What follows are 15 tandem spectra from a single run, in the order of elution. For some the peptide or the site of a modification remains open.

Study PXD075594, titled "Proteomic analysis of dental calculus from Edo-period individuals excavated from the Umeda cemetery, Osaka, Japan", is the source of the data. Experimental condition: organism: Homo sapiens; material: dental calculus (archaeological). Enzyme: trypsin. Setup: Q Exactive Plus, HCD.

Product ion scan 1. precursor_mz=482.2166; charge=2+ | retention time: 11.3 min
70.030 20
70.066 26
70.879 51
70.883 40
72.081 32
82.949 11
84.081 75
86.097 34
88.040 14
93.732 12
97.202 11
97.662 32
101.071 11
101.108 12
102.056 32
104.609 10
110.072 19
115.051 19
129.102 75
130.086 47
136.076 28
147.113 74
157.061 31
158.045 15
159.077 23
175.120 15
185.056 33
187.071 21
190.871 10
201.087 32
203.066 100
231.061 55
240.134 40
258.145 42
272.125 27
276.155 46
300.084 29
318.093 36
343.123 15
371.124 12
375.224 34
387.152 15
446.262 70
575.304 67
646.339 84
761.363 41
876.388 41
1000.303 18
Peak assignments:
ion	m/z
y1	147.113
y2	276.155
y3	375.224
y4	446.262
y5	575.304
y6	646.339
y7	761.363
y8	876.388
b2	203.066
b3	318.093
y1-H2O	129.102
y1-NH3	130.086
y2-H2O	258.145
b2-H2O	185.056
b3-H2O	300.084
b4-H2O	371.124
internal N[+0.9840]A-CO	159.077
internal N[+0.9840]A	187.071
internal AE	201.087
internal DN[+0.9840]	231.061
internal AEA	272.125
internal N[+0.9840]AEA	387.152
immonium V	72.081
immonium K-NH3	84.081
immonium D	88.040
immonium K	101.108
immonium E	102.056
What it could be:
- SDN[+0.9840]AEAVEK | 0.99
Modified residues: deamidation on N3
Monoisotopic mass: 962.4193 Da
Share of listed intensity explained: 71%
Order not fixed by the main ion series: none

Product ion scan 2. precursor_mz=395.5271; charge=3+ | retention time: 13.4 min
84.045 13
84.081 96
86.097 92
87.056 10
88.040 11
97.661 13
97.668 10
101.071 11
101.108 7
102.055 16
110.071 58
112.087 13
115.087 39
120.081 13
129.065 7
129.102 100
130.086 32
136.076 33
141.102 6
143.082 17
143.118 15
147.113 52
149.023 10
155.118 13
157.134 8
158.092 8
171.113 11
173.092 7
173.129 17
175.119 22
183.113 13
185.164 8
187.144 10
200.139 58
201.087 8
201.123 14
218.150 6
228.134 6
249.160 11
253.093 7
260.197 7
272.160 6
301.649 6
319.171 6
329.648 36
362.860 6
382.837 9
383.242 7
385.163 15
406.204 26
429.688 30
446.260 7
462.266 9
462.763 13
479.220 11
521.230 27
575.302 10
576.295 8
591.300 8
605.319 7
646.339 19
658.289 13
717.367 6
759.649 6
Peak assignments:
ion	m/z
y1	175.119
y3	319.171
y4	406.204
y5	521.230
y6	658.289
y6²⁺	329.648
y8²⁺	429.688
y9²⁺	479.220
b2	228.134
y1-NH3	158.092
y7-H2O²⁺	385.163
a1	87.056
a2	200.139
immonium E-H2O	84.045
immonium L/I	86.097
immonium E	102.055
immonium H	110.071
immonium R-NH3	112.087
What it could be:
- NIVAEHN[+0.9840]SGSR | 0.99
Modified residues: deamidation on N7
Monoisotopic mass: 1183.5582 Da
Share of listed intensity explained: 38%
Order not fixed by the main ion series: N1-I2, A4-E5, G9-S10

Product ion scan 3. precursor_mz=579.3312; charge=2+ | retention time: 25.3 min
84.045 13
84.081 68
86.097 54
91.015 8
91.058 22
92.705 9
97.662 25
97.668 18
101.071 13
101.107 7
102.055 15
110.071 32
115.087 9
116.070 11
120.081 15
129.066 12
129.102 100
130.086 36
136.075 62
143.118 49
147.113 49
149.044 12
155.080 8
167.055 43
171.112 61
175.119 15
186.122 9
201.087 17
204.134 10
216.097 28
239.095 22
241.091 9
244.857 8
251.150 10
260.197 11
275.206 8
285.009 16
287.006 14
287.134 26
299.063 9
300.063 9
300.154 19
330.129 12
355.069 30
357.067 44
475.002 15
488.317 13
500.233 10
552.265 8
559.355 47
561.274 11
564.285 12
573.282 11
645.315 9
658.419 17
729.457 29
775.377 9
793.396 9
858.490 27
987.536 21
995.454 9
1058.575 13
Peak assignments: nothing assigned
What it could be: not identified

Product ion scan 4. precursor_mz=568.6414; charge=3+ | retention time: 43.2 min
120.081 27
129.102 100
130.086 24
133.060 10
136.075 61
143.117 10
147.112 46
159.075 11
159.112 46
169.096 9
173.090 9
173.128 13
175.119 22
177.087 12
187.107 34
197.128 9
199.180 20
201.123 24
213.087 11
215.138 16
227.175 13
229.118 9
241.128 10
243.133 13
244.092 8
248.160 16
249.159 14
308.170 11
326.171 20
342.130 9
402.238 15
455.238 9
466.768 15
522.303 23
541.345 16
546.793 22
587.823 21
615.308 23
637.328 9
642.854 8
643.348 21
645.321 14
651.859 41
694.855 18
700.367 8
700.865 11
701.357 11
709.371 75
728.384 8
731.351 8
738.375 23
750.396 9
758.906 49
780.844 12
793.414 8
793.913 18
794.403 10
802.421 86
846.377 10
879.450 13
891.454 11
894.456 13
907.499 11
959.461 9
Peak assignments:
ion	m/z
y1	147.112
y2	248.160
y8²⁺	466.768
y10²⁺	587.823
y11²⁺	651.859
y12²⁺	709.371
y13²⁺	758.906
y14²⁺	802.421
b2	187.107
b13²⁺	728.384
y1-H2O	129.102
y1-NH3	130.086
y11-H2O²⁺	642.854
y11-NH3²⁺	643.348
y12-H2O²⁺	700.367
y12-NH3²⁺	700.865
y13-NH3²⁺	750.396
y14-H2O²⁺	793.414
y14-NH3²⁺	793.913
b2-H2O	169.096
a2	159.112
internal LE-CO	215.138
internal LE	243.133
internal DQ	244.092
What it could be:
- VSVDQLEAARTERTK with an M+1 precursor | 0.99
Modified residues: none
Monoisotopic mass: 1701.9010 Da
Share of listed intensity explained: 53%
Order not fixed by the main ion series: L6-E7, A8-R13

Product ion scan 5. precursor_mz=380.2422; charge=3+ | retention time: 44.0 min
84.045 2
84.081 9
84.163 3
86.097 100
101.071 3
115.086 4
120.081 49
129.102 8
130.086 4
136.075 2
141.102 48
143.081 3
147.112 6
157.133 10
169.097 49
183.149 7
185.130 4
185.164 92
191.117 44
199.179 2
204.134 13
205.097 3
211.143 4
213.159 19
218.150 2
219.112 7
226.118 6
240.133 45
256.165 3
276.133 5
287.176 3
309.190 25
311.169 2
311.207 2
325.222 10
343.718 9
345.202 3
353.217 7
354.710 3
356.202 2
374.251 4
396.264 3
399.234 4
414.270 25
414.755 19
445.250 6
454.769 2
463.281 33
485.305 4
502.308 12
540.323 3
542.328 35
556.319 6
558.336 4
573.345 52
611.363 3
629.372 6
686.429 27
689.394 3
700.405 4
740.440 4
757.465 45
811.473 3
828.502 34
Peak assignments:
ion	m/z
y1	147.112
y2	218.150
y3	374.251
y4	502.308
y5	573.345
y5²⁺	287.176
y6	686.429
y6²⁺	343.718
y7	757.465
y8	828.502
y8²⁺	414.755
y9²⁺	463.281
y9³⁺	309.190
b2	213.159
y1-H2O	129.102
y1-NH3	130.086
y5-NH3	556.319
y7-NH3	740.440
y8-NH3	811.473
y9-NH3²⁺	454.769
a2	185.164
internal AA-CO	115.086
internal PA-CO	141.102
internal AA	143.081
internal AI-CO	157.133
internal PA	169.097
internal LP-CO	183.149
internal AI	185.130
internal LP	211.143
internal PAA	240.133
internal AAI	256.165
internal LPAA	353.217
internal AQR	356.202
immonium Q-NH3	84.045
immonium K-NH3	84.081
immonium L/I	86.097
immonium Q	101.071
What it could be:
- VLPAAIAQRAK with an M+1 precursor | 0.99
Modified residues: none
Monoisotopic mass: 1136.7030 Da
Share of listed intensity explained: 74%
Order not fixed by the main ion series: V1-L2

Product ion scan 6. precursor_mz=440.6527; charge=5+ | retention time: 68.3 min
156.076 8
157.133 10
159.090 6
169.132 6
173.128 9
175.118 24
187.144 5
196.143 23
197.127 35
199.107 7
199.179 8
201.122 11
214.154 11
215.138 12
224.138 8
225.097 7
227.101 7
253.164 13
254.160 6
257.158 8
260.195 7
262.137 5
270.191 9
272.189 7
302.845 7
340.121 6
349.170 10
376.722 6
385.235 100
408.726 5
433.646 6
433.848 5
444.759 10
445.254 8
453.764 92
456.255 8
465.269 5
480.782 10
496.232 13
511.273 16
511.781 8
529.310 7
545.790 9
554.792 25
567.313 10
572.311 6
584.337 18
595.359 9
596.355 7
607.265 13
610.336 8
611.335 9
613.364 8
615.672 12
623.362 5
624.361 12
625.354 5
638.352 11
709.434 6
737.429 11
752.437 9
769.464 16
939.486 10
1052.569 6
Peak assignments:
ion	m/z
y1	175.118
y4²⁺	272.189
y6	769.464
y6²⁺	385.235
y6³⁺	257.158
y7²⁺	453.764
y7³⁺	302.845
y8²⁺	511.273
y9²⁺	554.792
y10²⁺	611.335
y15³⁺	615.672
y6-NH3	752.437
y6-NH3²⁺	376.722
y7-H2O²⁺	444.759
y7-NH3²⁺	445.254
y9-H2O²⁺	545.790
b2-H2O	224.138
b8-H2O²⁺	480.782
b11-H2O²⁺	638.352
a2	214.154
internal IS-CO	173.128
internal PE-CO	199.107
internal IS	201.122
internal PE	227.101
internal RP	254.160
internal LR	270.191
internal SN[+0.9840]H	340.121
What it could be:
- QIILRPQQ[+0.9840]ISN[+0.9840]HPEVIRR | 0.35
- QIILRPQ[+0.9840]QISN[+0.9840]HPEVIRR | 0.30
- Q[+0.9840]IILRPQQISN[+0.9840]HPEVIRR | 0.15

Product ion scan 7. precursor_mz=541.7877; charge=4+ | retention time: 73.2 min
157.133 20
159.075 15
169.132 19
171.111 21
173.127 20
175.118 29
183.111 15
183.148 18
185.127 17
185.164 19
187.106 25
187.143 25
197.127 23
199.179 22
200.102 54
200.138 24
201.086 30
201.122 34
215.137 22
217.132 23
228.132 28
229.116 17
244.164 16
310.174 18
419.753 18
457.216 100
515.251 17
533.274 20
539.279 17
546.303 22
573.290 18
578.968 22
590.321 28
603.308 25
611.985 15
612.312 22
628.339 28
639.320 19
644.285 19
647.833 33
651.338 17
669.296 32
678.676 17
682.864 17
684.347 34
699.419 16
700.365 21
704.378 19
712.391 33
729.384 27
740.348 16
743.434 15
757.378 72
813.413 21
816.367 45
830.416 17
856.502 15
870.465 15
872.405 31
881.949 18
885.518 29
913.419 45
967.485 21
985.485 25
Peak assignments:
ion	m/z
y7	830.416
y8	967.485
y10²⁺	590.321
y11²⁺	647.833
y12²⁺	704.378
y17³⁺	684.347
b2	215.137
b5	628.339
b6	757.378
b7	870.465
b8	985.485
y2-H2O	200.102
y2-NH3	201.086
y11-NH3²⁺	639.320
b2-H2O	197.127
b6-NH3	740.348
a2	187.143
a6	729.384
internal TFHA	457.216
internal TREQ	515.251
What it could be:
- LTREQQ[+0.9840]LDVLHRTFHAQA | 0.85
Modified residues: deamidation on Q6
Monoisotopic mass: 2163.1185 Da
Share of listed intensity explained: 39%
Order not fixed by the main ion series: R3-Q5, V9-L10, R12-A18

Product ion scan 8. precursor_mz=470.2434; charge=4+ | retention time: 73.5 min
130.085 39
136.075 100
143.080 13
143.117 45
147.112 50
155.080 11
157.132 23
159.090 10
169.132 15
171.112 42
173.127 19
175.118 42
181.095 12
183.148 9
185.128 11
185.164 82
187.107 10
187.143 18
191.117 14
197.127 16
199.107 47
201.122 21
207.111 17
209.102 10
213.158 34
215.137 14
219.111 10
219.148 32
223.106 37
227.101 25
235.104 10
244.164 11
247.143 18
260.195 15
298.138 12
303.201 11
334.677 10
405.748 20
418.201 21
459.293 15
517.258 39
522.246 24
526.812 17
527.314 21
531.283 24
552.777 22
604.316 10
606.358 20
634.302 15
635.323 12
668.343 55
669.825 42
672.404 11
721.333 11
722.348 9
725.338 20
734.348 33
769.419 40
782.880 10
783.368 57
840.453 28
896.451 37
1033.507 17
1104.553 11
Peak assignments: nothing assigned
What it could be: no confident match

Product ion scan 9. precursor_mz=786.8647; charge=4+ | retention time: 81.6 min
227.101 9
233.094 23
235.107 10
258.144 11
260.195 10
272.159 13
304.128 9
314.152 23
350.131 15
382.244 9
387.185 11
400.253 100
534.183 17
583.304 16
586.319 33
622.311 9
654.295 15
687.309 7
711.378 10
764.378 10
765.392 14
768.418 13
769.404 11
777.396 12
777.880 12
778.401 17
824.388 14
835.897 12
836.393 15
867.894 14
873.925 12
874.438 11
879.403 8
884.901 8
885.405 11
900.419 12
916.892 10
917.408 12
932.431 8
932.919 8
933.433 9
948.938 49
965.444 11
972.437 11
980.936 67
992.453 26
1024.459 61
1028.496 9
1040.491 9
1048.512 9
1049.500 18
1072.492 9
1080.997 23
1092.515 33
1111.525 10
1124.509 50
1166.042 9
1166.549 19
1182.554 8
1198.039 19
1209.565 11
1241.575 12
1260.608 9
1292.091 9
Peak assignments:
ion	m/z
y6	711.378
y14²⁺	867.894
y15²⁺	932.431
y16²⁺	980.936
y16³⁺	654.295
y17²⁺	1024.459
y18²⁺	1080.997
y19²⁺	1124.509
y20²⁺	1198.039
y21²⁺	1241.575
y22²⁺	1292.091
y23³⁺	885.405
b2	233.094
y14-CH4SO²⁺	835.897
y15-CH4SO²⁺	900.419
y16-CH4SO²⁺	948.938
y16-NH3²⁺	972.437
y17-CH4SO²⁺	992.453
y18-NH3²⁺	1072.492
y19-CH4SO²⁺	1092.515
y20-CH4SO²⁺	1166.042
y21-CH4SO²⁺	1209.565
b3-H2O	314.152
b10-H2O	965.444
internal VAS	258.144
internal TVA	272.159
y14-CH4SO²⁺+i	836.393
y20-CH4SO²⁺+i	1166.549
What it could be:
- MTVASATSFSLSPEYAERM[+15.9949]NNEASRYSK with an M+1 precursor | 0.90
Modified residues: oxidation on M19
Monoisotopic mass: 3142.4336 Da
Share of listed intensity explained: 54%
Order not fixed by the main ion series: M1-T2, V3-S5, Y15-E22, A23-K28

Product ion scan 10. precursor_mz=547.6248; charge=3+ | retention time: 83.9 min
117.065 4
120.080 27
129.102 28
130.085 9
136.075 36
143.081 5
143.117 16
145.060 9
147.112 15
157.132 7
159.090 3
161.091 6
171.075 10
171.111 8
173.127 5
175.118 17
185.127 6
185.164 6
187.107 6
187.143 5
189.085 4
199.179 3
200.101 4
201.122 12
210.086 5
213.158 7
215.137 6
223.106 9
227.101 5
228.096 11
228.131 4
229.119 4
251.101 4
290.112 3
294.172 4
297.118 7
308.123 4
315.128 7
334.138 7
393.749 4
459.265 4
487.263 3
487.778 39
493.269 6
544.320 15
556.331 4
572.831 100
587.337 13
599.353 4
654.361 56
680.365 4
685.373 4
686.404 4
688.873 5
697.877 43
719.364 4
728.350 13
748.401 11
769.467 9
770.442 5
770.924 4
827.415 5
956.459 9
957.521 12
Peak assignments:
ion	m/z
y1	175.118
y7²⁺	393.749
y8²⁺	459.265
y9²⁺	487.778
y10²⁺	544.320
y11²⁺	572.831
y12²⁺	654.361
y13²⁺	697.877
y14²⁺	748.401
b2	145.060
y5-NH3	599.353
y7-NH3	769.467
y9-NH3	957.521
y13-H2O²⁺	688.873
b3-H2O	228.096
b4-H2O	315.128
a2	117.065
internal GI-CO	143.117
internal LA-CO	157.132
internal ST-CO	161.091
internal ST-H2O	171.075
internal GI	171.111
internal LA	185.127
internal IT-CO	187.143
internal ST	189.085
internal IT	215.137
internal SY-CO	223.106
internal GIG	228.131
internal SY	251.101
internal SYG-H2O	290.112
internal SYG	308.123
immonium Y	136.075
What it could be:
- GSTSYGIGMGLARITR with an M+1 precursor | 0.99
Modified residues: none
Monoisotopic mass: 1638.8512 Da
Share of listed intensity explained: 67%
Order not fixed by the main ion series: G1-S2, G10-T15

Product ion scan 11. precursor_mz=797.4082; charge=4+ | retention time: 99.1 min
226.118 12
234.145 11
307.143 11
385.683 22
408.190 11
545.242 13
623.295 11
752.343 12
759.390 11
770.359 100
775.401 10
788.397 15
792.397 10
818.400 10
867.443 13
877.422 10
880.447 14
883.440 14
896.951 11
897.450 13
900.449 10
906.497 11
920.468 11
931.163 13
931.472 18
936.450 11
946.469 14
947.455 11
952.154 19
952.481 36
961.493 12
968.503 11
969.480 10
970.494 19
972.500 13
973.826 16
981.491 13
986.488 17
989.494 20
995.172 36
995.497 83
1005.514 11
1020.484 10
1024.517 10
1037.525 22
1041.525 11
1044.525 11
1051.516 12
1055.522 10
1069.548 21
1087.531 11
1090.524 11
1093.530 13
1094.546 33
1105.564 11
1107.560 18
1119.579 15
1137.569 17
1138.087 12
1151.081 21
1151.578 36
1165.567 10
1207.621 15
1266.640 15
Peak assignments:
ion	m/z
y2	307.143
y3	408.190
y4	545.242
y6	770.359
y6²⁺	385.683
y7	883.440
y25³⁺	952.154
y26³⁺	995.172
b20²⁺	1069.548
b21²⁺	1151.081
b22²⁺	1207.621
b24³⁺	880.447
y6-H2O	752.343
precursor-NH3⁴⁺	792.397
y25³⁺+i	952.481
b21²⁺+i	1151.578
What it could be:
- SIEGVVRGITAETTLRSYM[+15.9949]GYIPQHTC[+57.0215]K with an M+3 precursor | 0.90
Modified residues: oxidation on M19 and carbamidomethylation on C27
Monoisotopic mass: 3182.5853 Da
Share of listed intensity explained: 36%
Order not fixed by the main ion series: S1-I2, G4-G20, P23-Q24, C27-K28

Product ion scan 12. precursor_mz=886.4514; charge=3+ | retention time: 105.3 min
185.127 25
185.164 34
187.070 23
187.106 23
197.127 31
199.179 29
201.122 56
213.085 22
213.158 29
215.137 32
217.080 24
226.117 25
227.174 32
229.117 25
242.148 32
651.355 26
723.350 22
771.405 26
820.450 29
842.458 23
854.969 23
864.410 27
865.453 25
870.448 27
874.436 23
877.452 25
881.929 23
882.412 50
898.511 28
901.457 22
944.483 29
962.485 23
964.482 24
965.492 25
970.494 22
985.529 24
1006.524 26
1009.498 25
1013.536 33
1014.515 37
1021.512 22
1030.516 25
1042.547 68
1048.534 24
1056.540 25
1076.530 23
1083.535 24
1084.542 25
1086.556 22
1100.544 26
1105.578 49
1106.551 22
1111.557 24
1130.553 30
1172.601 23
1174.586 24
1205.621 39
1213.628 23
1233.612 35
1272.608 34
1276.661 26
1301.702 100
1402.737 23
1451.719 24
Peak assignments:
ion	m/z
y9	898.511
y10	985.529
y11	1042.547
y12	1205.621
y13	1276.661
b6	771.405
b8	1013.536
b10	1233.612
b12	1451.719
What it could be:
- KWIEDVLEYGFAYGSSGTALHGKK with an M+1 precursor | 0.90
Modified residues: none
Monoisotopic mass: 2655.3333 Da
Share of listed intensity explained: 16%
Order not fixed by the main ion series: K1-V6, L7-E8, Y9-G10, S16-K24

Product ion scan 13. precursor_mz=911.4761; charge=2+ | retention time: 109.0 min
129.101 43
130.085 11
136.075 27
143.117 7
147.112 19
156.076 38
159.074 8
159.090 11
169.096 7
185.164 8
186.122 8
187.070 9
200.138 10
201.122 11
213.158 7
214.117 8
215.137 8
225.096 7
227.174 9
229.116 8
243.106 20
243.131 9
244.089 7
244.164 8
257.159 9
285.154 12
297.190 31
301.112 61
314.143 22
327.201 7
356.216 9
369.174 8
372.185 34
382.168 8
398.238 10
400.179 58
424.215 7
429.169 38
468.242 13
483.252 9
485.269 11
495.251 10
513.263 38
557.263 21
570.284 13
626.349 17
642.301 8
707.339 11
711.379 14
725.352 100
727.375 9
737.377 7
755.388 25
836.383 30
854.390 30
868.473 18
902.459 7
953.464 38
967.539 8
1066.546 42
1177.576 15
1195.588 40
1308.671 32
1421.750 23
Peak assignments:
ion	m/z
y1	156.076
y2	243.106
y3	314.143
y4	429.169
y5	557.263
y7	725.352
y8	854.390
y9	953.464
y10	1066.546
y11	1195.588
y12	1308.671
y13	1421.750
y13²⁺	711.379
b2	187.070
b3	244.089
b4	301.112
b5	400.179
b6	513.263
b7	626.349
b8	755.388
b9	868.473
b10	967.539
y2-H2O	225.096
y7-H2O	707.339
y8-H2O	836.383
y11-H2O	1177.576
b5-H2O	382.168
b6-H2O	495.251
b8-H2O	737.377
a2	159.074
a5	372.185
a6	485.269
precursor-NH3²⁺	902.459
internal PA	169.096
internal VL-CO	185.164
internal AK	200.138
internal VE-CO	201.122
internal VL	213.158
internal GGV	214.117
internal LE-CO	215.137
internal LL	227.174
internal VE	229.116
internal LE	243.131
internal AGGV	285.154
internal PAK	297.190
internal GGVL	327.201
internal LLE	356.216
internal PAKDA	483.252
internal PAKDAS	570.284
What it could be:
- DAGGVLLELVEPAKDASH with an M+1 precursor | 0.99
Modified residues: none
Monoisotopic mass: 1819.9316 Da
Share of listed intensity explained: 84%
Order not fixed by the main ion series: D1-A2, P12-A13

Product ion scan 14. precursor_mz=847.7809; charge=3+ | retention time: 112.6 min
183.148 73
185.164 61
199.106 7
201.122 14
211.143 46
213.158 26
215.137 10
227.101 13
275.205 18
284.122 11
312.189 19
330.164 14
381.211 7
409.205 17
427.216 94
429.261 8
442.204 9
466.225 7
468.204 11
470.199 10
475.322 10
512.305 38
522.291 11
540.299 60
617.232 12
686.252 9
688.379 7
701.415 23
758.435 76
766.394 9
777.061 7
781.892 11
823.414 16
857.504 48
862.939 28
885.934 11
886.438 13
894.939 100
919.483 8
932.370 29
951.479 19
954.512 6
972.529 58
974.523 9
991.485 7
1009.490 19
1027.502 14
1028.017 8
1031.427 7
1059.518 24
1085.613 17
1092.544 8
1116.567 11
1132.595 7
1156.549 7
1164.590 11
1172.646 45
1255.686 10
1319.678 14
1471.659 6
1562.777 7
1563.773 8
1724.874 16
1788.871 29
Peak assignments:
ion	m/z
y2	275.205
y4	475.322
y6	701.415
y7	758.435
y8	857.504
y9	972.529
y10	1085.613
y11	1172.646
y12	1319.678
y14	1562.777
y14²⁺	781.892
y16	1788.871
y16²⁺	894.939
y17²⁺	951.479
y19²⁺	1059.518
y21²⁺	1164.590
b2	213.158
y9-H2O	954.512
y12-CH4SO	1255.686
y16-CH4SO	1724.874
y16-CH4SO²⁺	862.939
y16-H2O²⁺	885.934
y17-CH4SO²⁺	919.483
a2	185.164
internal PL-CO	183.148
internal PE-CO	199.106
internal SL	201.122
internal PL	211.143
internal LT	215.137
internal PE	227.101
internal PEG	284.122
internal PLT	312.189
internal LTD	330.164
internal PLTD	427.216
internal PEGW	470.199
internal PLTDI	540.299
internal PEGWM[+15.9949]	617.232
y16-H2O²⁺+i	886.438
y14+i	1563.773
What it could be:
- IVPLTDIPEGWM[+15.9949]SLDVGPETVKK with an M+1 precursor | 0.99
Modified residues: oxidation on M12
Monoisotopic mass: 2539.3244 Da
Share of listed intensity explained: 79%
Order not fixed by the main ion series: I1-V2, P3-L4, T5-D6, P8-E9, G10-W11, P18-E19, T20-V21

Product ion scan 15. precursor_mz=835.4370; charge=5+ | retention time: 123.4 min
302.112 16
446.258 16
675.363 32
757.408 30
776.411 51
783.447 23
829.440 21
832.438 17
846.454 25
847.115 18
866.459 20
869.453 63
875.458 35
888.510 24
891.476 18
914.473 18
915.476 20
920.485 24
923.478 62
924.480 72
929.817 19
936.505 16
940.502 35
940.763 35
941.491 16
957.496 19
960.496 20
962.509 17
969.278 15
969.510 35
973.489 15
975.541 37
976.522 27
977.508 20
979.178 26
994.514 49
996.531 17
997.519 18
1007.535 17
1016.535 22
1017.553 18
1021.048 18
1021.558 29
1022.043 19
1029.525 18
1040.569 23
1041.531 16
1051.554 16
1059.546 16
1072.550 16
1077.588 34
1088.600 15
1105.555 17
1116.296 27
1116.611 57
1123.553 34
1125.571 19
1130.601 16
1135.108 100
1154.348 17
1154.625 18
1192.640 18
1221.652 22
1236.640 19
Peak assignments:
ion	m/z
y4	446.258
y6	675.363
y7	776.411
y8	923.478
y9	994.514
y10	1123.553
y11	1236.640
b7	783.447
b18²⁺	1021.048
b19²⁺	1077.588
b20²⁺	1135.108
b24³⁺	846.454
b25³⁺	875.458
b26³⁺	929.817
b28³⁺	1016.535
b29³⁺	1059.546
y10-H2O	1105.555
b17-H2O²⁺	962.509
y8+i	924.480
b18²⁺+i	1021.558
What it could be:
- IARNTNLLLLEESHLSHVIDPGGGSYFIEAFTTQLADK with an M+3 precursor | 0.90
Modified residues: none
Monoisotopic mass: 4169.1433 Da
Share of listed intensity explained: 41%
Order not fixed by the main ion series: I1-L7, L8-V18, P21-G24, T33-Q34, L35-K38